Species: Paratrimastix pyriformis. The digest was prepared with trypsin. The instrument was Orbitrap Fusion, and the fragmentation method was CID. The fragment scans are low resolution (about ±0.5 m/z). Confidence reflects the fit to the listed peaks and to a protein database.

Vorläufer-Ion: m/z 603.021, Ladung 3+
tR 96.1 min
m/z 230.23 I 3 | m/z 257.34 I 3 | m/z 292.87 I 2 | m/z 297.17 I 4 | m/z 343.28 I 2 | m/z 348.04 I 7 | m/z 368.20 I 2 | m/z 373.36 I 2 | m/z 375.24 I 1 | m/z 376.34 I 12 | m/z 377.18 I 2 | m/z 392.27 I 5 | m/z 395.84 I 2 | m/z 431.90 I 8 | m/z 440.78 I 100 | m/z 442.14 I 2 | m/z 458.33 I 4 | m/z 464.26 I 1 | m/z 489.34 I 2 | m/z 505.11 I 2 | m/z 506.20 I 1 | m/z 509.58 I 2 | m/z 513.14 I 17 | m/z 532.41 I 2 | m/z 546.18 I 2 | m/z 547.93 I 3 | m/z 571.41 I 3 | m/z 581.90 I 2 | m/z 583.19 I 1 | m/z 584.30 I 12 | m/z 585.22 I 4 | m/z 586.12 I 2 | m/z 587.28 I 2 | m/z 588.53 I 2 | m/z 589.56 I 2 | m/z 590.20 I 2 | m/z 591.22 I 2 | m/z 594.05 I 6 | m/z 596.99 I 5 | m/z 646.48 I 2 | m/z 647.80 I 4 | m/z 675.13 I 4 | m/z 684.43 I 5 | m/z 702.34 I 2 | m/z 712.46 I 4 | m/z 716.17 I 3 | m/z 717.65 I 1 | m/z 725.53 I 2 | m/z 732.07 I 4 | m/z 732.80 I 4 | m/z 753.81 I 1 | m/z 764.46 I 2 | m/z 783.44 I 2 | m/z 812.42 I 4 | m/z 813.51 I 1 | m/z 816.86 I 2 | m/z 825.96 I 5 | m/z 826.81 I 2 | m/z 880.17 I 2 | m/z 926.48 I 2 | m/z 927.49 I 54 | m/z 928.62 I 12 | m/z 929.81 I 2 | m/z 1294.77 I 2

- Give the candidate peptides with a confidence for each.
  [+229.1629]-IDLLQDPAQAHK[+229.1629], probability 99%

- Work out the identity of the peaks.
  257.34,y2++
292.87,y3++
376.34,y1
377.18,y1 isotope
392.27,y5++
440.78,y6++
458.33,b2
513.14,y2 or b7++
571.41,b3
584.30,y3
585.22,y3 isotope
647.80,b10++
684.43,b4
712.46,y4
732.80,y11++
783.44,y5
812.42,b5
813.51,b5 isotope
927.49,b6
928.62,b6 isotope

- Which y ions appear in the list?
  y1, y2, y3, y4, y5, y6 and y11.

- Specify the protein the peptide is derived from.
  Heterogeneous nuclear ribonucleoprotein Q (PAPYR_5924, A0ABQ8UK91), residues 70 to 81.

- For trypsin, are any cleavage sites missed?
  None were missed.